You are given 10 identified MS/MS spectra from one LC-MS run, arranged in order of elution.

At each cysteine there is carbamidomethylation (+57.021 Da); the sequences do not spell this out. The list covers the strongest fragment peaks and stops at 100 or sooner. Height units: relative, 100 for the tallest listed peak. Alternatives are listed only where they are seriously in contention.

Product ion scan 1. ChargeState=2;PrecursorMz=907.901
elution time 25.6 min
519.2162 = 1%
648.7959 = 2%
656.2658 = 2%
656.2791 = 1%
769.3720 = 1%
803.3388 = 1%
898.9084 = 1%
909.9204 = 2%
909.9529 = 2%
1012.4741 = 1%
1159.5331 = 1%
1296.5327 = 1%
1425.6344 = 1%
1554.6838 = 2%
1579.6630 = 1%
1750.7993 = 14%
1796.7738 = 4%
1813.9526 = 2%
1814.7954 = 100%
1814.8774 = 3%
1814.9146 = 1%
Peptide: LM[Oxidation]EEHFNESYAETAK
Match probability: 90%
Measured neutral mass: 1813.787 Da
Annotation: 1814.7954 is p+, 1554.6838 is y13+, 656.2658 is b5+, 648.7959 is y11++, 1159.5331 is y10+, 803.3388 is b6+, 519.2162 is b4+, 1012.4741 is y9+, 898.9084 is p-H2O++, 1579.6630 is b13-H2O+, 769.3720 is y7+, 1425.6344 is y12+, 1296.5327 is b10+

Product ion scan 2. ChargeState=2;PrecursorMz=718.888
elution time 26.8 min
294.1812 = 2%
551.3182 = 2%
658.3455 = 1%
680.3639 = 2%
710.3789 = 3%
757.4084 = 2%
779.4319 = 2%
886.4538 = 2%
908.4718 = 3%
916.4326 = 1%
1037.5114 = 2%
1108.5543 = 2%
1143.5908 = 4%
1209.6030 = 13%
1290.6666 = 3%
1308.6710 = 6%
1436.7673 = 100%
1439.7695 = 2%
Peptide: KVTAEEVEKEFK
Match probability: 99%
Measured neutral mass: 1435.761 Da
Annotation: 1436.7673 is p+, 1209.6030 is y10+, 1308.6710 is y11+, 1143.5908 is b10+, 710.3789 is p-NH3++, 1290.6666 is b11+, 908.4718 is y7+, 886.4538 is b8+, 1037.5114 is y8+, 779.4319 is y6+, 757.4084 is b7+, 680.3639 is y5+, 551.3182 is y4+, 1108.5543 is y9+, 294.1812 is y2+, 658.3455 is b6+

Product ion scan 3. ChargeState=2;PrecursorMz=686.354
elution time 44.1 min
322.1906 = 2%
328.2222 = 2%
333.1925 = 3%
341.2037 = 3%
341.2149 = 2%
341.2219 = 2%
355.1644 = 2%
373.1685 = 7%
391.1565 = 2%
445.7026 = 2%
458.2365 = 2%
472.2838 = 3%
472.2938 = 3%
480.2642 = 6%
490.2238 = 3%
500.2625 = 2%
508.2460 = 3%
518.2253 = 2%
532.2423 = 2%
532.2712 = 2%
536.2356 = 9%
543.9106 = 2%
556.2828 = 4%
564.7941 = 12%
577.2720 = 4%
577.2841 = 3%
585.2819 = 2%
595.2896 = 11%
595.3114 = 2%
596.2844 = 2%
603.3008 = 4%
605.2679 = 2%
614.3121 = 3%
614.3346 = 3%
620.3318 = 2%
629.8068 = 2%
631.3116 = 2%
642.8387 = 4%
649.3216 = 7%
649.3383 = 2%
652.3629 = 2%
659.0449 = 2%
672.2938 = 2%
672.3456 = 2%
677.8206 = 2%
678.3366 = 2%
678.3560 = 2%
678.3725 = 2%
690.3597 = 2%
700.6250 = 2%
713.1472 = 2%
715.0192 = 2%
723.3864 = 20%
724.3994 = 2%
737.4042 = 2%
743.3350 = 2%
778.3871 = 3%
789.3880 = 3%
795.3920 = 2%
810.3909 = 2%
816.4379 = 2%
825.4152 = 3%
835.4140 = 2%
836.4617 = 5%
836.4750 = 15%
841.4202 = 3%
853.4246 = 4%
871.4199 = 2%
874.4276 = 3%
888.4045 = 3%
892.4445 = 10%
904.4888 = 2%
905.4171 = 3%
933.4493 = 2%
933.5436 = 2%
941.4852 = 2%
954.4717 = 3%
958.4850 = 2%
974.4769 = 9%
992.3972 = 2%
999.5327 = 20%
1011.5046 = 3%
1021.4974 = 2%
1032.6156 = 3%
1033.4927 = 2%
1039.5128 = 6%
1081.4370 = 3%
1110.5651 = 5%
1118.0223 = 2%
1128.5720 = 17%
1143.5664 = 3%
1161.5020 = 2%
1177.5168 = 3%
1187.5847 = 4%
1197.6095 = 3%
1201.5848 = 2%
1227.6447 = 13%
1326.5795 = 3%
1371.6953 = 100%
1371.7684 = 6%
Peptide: SGVEYLKDFWK
Match probability: 99%
Organism: Chryseobacterium nematophagum; Measured neutral mass: 1370.693 Da
Annotation: 1371.6953 is p+, 723.3864 is y5+, 999.5327 is y7+, 1128.5720 is y8+, 1227.6447 is y9+, 564.7941 is y8++, 595.2896 is y4+, 892.4445 is b8+, 536.2356 is b5+, 649.3216 is b6+, 373.1685 is b4+, 1039.5128 is b9+, 480.2642 is y3+, 1110.5651 is y8-H2O+, 836.4617 is y6+, 642.8387 is y10++, 577.2720 is y4-H2O+, 556.2828 is y8-NH3++, 874.4276 is b8-H2O+, 333.1925 is y2+, 614.3346 is y9++, 500.2625 is y7++, 631.3116 is b6-H2O+, 518.2253 is b5-H2O+, 355.1644 is b4-H2O+, 1021.4974 is b9-H2O+

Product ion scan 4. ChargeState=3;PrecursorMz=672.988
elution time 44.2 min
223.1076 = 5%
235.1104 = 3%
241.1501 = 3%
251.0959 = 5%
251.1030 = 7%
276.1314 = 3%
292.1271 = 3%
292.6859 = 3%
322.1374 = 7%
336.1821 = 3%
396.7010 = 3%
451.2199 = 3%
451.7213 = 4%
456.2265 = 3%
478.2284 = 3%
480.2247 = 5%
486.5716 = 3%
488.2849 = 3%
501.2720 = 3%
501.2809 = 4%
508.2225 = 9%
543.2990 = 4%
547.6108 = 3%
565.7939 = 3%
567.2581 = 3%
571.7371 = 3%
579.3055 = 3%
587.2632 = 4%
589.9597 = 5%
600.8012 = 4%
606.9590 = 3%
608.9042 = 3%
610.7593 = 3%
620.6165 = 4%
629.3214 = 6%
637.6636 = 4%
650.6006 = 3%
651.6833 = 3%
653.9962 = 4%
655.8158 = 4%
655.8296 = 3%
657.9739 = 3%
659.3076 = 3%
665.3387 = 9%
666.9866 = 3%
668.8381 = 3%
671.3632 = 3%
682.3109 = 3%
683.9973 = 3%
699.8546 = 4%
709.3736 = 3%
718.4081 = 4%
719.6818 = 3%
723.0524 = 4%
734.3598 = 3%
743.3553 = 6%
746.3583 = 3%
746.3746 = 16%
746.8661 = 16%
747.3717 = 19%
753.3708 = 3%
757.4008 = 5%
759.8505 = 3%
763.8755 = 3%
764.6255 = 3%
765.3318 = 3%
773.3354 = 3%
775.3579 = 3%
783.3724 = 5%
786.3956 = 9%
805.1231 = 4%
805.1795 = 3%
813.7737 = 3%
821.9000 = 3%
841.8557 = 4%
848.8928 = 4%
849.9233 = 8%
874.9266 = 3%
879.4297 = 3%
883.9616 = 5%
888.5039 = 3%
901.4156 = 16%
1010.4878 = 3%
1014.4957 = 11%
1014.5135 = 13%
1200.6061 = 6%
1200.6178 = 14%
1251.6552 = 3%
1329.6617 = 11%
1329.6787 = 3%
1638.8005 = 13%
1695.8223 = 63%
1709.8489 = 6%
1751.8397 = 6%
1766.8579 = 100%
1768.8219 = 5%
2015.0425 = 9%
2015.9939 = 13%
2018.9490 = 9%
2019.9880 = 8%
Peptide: SYAGFYQSVIDDMKAHGK
Match probability: 99%
Measured neutral mass: 2015.942 Da
Annotation: 1766.8579 is y16+, 1695.8223 is y15+, 901.4156 is y8+, 746.3746 is y13++, 1638.8005 is y14+, 1014.4957 is y9+, 508.2225 is b5-H2O+, 786.3956 is y7+, 322.1374 is b3+, 251.1030 is b2+, 1200.6061 is y11+, 223.1076 is a2+, 600.8012 is y11++, 451.7213 is y8++ M+1, 292.1271 is internal-YQ, 451.2199 is y8++, 666.9866 is p-H2O+++, 655.8296 is y12-H2O++, 671.3632 is y6+, 874.9266 is y16-H2O++, 235.1104 is internal-YA, 336.1821 is y6++, 478.2284 is internal-YQSV

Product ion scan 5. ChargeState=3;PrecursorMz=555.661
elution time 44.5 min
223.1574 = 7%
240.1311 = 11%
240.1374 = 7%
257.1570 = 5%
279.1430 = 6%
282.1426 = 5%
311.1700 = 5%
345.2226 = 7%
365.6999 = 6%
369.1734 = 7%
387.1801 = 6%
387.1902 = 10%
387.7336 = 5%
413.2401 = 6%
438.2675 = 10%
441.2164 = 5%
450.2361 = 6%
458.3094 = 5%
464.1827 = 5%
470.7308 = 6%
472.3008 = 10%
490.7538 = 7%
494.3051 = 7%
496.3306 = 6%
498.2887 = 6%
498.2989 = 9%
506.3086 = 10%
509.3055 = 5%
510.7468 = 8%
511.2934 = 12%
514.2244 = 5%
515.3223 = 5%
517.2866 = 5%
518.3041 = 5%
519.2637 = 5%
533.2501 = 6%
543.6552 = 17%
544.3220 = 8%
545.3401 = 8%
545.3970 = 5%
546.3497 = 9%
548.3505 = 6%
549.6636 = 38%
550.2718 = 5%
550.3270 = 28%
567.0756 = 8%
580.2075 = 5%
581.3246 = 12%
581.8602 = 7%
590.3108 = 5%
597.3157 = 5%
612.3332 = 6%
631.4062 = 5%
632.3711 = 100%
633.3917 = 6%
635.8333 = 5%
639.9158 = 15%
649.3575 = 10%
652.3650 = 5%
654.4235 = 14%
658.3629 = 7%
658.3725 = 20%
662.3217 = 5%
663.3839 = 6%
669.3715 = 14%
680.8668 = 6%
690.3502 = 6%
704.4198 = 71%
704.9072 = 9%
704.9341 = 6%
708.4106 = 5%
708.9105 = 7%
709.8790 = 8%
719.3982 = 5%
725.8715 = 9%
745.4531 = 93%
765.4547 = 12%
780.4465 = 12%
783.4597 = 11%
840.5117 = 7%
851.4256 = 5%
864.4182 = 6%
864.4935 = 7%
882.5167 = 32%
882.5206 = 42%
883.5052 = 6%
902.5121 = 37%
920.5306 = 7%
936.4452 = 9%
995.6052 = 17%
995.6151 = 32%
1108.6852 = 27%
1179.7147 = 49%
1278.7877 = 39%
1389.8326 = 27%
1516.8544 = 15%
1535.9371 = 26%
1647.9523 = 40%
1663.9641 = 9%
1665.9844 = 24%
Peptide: EKEVALIHLSSLIGR
Match probability: 99%
Measured neutral mass: 1663.961 Da
Annotation: 632.3711 is y6+, 745.4531 is y7+, 704.4198 is y13++, 1179.7147 is y11+, 1278.7877 is y12+, 549.6636 is p-H2O+++, 902.5121 is b8-H2O+, 882.5167 is y8+, 1108.6852 is y10+, 1389.8326 is y13-H2O+, 1535.9371 is y14+, 995.6052 is y9+, 765.4547 is b7-H2O+, 783.4597 is b7+, 387.1902 is b3+, 498.2989 is y9++, 545.3401 is y5+, 581.8602 is y11-NH3++, 864.4935 is y8-H2O+, 369.1734 is b3-H2O+, 708.9105 is b13-NH3++, 920.5306 is b8+, 240.1374 is b2-H2O+, 345.2226 is y3+, 413.2401 is internal-EVAL, 458.3094 is y4+, 652.3650 is b6-H2O+, 708.4106 is b13-H2O++

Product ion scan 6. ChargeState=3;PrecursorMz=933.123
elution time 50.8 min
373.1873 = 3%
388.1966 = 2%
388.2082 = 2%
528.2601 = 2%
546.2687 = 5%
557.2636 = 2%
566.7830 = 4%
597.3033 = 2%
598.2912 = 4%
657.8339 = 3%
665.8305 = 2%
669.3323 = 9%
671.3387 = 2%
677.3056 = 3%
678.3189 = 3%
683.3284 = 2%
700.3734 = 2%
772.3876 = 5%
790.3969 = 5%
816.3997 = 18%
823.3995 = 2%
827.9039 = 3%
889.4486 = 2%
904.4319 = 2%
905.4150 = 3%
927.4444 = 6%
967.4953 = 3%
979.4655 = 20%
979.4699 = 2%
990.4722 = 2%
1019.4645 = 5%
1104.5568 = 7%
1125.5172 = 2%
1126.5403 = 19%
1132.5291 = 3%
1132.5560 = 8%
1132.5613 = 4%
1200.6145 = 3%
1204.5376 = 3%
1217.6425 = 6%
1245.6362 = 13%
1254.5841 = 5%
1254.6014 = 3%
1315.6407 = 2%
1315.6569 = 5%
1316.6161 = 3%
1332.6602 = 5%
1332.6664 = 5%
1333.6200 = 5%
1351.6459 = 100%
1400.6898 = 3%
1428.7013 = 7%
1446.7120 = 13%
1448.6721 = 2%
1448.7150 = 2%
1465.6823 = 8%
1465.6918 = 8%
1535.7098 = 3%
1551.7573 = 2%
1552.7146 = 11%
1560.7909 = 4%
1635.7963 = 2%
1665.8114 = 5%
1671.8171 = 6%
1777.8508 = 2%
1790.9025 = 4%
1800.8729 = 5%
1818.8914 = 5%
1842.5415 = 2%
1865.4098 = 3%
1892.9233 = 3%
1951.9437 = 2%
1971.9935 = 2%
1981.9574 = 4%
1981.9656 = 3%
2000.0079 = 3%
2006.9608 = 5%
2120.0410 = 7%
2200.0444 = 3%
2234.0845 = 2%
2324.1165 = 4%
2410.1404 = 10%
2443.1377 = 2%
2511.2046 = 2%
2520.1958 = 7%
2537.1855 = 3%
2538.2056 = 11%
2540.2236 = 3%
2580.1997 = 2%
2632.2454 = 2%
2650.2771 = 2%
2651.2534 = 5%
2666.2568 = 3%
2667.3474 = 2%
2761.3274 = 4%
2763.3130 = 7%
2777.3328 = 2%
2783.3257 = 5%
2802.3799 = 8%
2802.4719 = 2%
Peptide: MKQSAMLDNLLSNPQFYFANEHAK
Match probability: 99%
Measured neutral mass: 2796.347 Da
Annotation: 1351.6459 is y11+, 979.4655 is y8+, 1126.5403 is y9+, 816.3997 is y7+, 1245.6362 is b11+, 1446.7120 is b13+, 2538.2056 is y22+, 1552.7146 is y13+, 2410.1404 is y21+, 669.3323 is y6+, 1465.6823 is y12+, 1132.5560 is b10+, 1428.7013 is b13-H2O+, 2520.1958 is y22-H2O+, 1104.5568 is a10+, 927.4444 is p-NH3+++, 1671.8171 is b15+, 1217.6425 is a11+, 1800.8729 is b16-H2O+, 1333.6200 is y11-H2O+, 1665.8114 is y14+, 790.3969 is b7+, 1818.8914 is b16+, 1019.4645 is b9+, 1332.6664 is b12+, 2651.2534 is b23+, 1254.5841 is y10+, 546.2687 is b5+, 772.3876 is b14++, 566.7830 is b10++, 598.2912 is y5+, 1981.9574 is b17+, 1790.9025 is a16+, 1892.9233 is y16+, 827.9039 is b15-NH3++, 373.1873 is internal-PQF, 657.8339 is b12-H2O++, 905.4150 is b8+, 1535.7098 is y13-NH3+, 2200.0444 is b19+, 2666.2568 is y23+, 677.3056 is b6+, 1448.6721 is y12-NH3+, 2234.0845 is y19-H2O+, 528.2601 is b5-H2O+, 2443.1377 is b21+, 2580.1997 is b22+, 388.1966 is b3+, 1315.6407 is b12-NH3+

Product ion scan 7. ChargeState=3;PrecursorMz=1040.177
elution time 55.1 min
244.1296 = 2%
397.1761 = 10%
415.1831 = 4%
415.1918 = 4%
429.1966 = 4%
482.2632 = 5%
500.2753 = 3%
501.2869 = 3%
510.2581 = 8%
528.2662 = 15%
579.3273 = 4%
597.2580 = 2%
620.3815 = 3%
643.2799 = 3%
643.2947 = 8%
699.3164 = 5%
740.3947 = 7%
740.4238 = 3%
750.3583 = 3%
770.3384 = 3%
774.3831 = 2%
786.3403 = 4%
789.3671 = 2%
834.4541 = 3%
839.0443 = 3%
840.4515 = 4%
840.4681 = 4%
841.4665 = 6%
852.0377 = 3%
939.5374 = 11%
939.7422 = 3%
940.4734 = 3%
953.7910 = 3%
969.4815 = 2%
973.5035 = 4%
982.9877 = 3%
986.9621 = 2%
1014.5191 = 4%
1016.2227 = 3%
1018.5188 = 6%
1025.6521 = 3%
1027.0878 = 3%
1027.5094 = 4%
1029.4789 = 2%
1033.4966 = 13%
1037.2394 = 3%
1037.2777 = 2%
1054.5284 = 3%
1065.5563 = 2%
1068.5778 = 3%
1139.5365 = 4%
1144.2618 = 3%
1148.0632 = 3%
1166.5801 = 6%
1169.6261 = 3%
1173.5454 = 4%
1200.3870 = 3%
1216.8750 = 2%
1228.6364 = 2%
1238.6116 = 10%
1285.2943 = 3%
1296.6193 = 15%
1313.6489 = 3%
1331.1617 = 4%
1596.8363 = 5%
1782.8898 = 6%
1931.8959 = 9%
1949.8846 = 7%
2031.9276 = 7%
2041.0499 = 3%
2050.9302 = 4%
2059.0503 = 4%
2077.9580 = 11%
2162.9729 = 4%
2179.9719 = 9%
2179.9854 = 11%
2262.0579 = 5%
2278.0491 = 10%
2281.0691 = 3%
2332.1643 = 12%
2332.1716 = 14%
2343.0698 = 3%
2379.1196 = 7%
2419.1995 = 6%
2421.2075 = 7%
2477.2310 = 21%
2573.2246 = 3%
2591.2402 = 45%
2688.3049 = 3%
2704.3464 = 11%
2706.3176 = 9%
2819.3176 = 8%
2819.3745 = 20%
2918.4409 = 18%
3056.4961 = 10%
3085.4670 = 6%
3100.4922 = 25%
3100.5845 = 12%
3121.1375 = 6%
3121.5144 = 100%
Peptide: EAVDLDGSCILYDANKNATEVVYFGNLK
Match probability: 99%
Measured neutral mass: 3117.509 Da
Annotation: 2591.2402 is y23+, 2819.3745 is y25+, 2918.4409 is y26+, 528.2662 is b5+, 2332.1643 is y20+, 2179.9854 is b20+, 939.5374 is y8+, 2704.3464 is y24+, 1238.6116 is y22++, 397.1761 is b4-H2O+, 1931.8959 is b18-H2O+, 643.2947 is b6+, 510.2581 is b5-H2O+, 1949.8846 is b18+, 2419.1995 is y21+, 1782.8898 is y16+, 1166.5801 is y20++, 2262.0579 is b21-NH3+, 1596.8363 is y14+, 1173.5454 is b11+, 415.1831 is b4+, 2059.0503 is y18+, 973.5035 is y17++, 2050.9302 is b19+, 2162.9729 is b20-NH3+, 840.4681 is y7+, 500.2753 is a5+, 2041.0499 is y18-H2O+, 2573.2246 is y23-H2O+, 1068.5778 is y9+, 1169.6261 is y10+, 834.4541 is y15++

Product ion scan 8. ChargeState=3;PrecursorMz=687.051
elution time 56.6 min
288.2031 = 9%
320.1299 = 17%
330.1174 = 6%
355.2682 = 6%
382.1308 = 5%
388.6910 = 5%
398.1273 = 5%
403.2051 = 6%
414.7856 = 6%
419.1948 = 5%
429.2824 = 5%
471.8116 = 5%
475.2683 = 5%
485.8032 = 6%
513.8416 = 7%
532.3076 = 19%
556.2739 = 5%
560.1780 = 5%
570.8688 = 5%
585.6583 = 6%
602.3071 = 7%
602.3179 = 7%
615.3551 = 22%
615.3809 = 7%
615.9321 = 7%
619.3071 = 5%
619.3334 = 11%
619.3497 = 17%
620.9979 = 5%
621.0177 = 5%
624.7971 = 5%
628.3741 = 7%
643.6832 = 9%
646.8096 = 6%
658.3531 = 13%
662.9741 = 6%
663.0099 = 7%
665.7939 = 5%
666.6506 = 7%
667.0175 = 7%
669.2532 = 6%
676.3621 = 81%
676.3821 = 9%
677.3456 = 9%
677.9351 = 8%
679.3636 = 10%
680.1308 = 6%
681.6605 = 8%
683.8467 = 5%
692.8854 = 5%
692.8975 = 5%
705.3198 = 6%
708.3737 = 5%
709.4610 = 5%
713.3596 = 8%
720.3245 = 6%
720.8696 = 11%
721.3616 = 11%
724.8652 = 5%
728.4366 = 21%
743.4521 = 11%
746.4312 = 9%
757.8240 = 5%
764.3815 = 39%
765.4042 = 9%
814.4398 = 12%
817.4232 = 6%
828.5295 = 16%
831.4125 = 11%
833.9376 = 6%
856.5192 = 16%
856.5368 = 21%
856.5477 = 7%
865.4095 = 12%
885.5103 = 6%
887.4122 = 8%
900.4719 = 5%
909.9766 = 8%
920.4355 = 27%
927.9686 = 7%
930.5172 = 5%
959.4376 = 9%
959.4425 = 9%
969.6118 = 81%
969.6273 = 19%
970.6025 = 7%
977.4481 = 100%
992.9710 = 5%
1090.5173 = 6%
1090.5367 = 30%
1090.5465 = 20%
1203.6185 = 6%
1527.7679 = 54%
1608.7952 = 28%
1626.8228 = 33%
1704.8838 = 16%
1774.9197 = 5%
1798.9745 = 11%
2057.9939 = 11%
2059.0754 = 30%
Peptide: IKLPSLGFLIGDEGSGSAIGK
Match probability: 99%
Measured neutral mass: 2058.131 Da
Annotation: 977.4481 is y11+, 969.6118 is b9+, 676.3621 is y8+, 1090.5367 is y12+, 920.4355 is y10+, 856.5368 is b8+, 532.3076 is y6+, 1704.8838 is y18+, 828.5295 is a8+, 658.3531 is y8-H2O+, 619.3334 is y7+, 959.4425 is y11-H2O+, 602.3179 is y13++, 403.2051 is y9++, 355.2682 is b3+, 1203.6185 is y13+, 900.4719 is y19-H2O++, 709.4610 is b7+

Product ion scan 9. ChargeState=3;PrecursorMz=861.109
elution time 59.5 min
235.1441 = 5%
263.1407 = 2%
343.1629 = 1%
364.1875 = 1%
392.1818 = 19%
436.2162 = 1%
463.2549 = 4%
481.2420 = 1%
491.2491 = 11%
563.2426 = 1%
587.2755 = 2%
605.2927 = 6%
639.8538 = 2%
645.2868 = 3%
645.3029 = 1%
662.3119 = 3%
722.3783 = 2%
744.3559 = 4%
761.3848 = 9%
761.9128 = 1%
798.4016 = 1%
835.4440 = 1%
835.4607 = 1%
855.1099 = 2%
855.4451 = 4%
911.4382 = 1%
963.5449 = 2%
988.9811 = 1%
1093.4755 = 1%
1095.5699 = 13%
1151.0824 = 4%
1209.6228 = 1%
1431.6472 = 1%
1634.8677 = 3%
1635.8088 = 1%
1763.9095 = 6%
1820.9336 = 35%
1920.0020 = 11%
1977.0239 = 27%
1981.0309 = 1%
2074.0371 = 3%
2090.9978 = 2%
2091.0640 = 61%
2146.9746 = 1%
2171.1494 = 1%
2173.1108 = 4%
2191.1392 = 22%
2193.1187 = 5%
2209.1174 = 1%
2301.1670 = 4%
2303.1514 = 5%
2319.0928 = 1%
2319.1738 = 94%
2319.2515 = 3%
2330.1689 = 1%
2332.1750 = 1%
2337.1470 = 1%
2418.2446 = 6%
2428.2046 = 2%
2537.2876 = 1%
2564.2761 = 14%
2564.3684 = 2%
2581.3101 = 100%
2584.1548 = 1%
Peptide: YVEVNGVGEINEISDKLFAEVEK
Match probability: 99%
Organism: Chryseobacterium nematophagum; Measured neutral mass: 2580.305 Da
Annotation: 2581.3101 is p+, 2319.1738 is y21+, 2091.0640 is y19+, 1820.9336 is y16+, 1977.0239 is y18+, 392.1818 is b3+, 1095.5699 is y20++, 491.2491 is b4+, 1920.0020 is y17+, 761.3848 is b7+, 605.2927 is b5+, 1763.9095 is y15+, 2418.2446 is y22+, 235.1441 is a2+, 855.4451 is p-H2O+++ M+1, 2173.1108 is y20-NH3+, 2301.1670 is y21-H2O+, 744.3559 is b7-NH3+, 463.2549 is a4+, 1151.0824 is y21-H2O++, 662.3119 is b6+, 1634.8677 is y14+, 645.2868 is b6-NH3+, 2074.0371 is y19-NH3+, 722.3783 is y6+, 263.1407 is b2+, 855.1099 is p-H2O+++, 639.8538 is y11++, 963.5449 is y8+, 1209.6228 is y22++, 364.1875 is a3+, 343.1629 is internal-EVN, 835.4607 is y7+

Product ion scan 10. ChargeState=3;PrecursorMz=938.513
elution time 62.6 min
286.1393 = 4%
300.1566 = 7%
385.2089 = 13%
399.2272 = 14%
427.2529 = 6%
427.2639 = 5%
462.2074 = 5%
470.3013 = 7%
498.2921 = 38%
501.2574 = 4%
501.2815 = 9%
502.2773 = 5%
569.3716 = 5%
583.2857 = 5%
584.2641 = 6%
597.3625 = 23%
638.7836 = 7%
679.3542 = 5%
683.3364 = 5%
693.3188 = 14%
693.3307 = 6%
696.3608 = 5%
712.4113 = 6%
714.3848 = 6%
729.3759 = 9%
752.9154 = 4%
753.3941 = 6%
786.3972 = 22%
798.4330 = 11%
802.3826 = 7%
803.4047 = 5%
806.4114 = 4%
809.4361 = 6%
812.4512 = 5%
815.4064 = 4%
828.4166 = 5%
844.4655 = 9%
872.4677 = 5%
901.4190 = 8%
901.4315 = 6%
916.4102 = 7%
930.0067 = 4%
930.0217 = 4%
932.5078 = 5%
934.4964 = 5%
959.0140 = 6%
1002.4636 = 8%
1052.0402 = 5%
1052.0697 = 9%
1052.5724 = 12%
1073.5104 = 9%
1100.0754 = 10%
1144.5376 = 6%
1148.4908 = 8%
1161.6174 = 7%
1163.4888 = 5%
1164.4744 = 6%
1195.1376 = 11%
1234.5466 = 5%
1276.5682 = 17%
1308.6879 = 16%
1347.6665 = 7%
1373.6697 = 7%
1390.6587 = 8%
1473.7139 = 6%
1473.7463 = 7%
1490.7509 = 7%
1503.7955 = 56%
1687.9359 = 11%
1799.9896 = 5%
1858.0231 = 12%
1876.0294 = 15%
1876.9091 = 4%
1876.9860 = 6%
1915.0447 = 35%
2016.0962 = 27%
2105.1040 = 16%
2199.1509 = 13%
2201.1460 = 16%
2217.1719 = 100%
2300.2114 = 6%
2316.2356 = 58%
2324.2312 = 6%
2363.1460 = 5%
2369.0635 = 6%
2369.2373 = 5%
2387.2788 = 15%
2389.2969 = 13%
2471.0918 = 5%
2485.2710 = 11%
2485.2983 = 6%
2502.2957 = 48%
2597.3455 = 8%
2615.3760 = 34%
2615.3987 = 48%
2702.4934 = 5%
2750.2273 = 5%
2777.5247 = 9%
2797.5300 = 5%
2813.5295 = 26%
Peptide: VVLDAVNSTGGIAIPMLLDKLGCETVK
Match probability: 99%
Organism: Chryseobacterium nematophagum; Measured neutral mass: 2812.517 Da
Annotation: 2217.1719 is y21+, 2316.2356 is y22+, 1503.7955 is y13+, 2502.2957 is y24+, 498.2921 is b5+, 1915.0447 is y18+, 2615.3760 is y25+, 2016.0962 is y19+, 2813.5295 is p+, 597.3625 is b6+, 2387.2788 is y23+, 399.2272 is internal-VLDA, 693.3188 is y6+, 2199.1509 is y21-H2O+, 1052.5724 is y20++ M+1, 1858.0231 is y17+, 1687.9359 is y15+, 798.4330 is b8+, 2485.2710 is y24-NH3+, 1100.0754 is y21-H2O++, 844.4655 is y15++, 1052.0697 is y20++, 2597.3455 is y25-H2O+, 300.1566 is internal-LDA, 470.3013 is a5+, 427.2529 is b4+, 932.5078 is p-H2O+++, 2369.2373 is y23-H2O+, 569.3716 is a6+, 872.4677 is y25+++, 934.4964 is y8+, 806.4114 is y7+, 286.1393 is internal-DAV

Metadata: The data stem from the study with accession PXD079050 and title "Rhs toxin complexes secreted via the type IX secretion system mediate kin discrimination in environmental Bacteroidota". Origin (species): Chryseobacterium nematophagum. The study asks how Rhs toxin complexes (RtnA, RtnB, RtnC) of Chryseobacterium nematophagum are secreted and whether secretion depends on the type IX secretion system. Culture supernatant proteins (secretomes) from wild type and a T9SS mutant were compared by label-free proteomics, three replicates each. Experimental condition: material: culture supernatant (secreted proteins); time: overnight culture; extract: TCA precipitation. Cleavage enzyme: trypsin. Mass spectrometer used: timsTOF HT.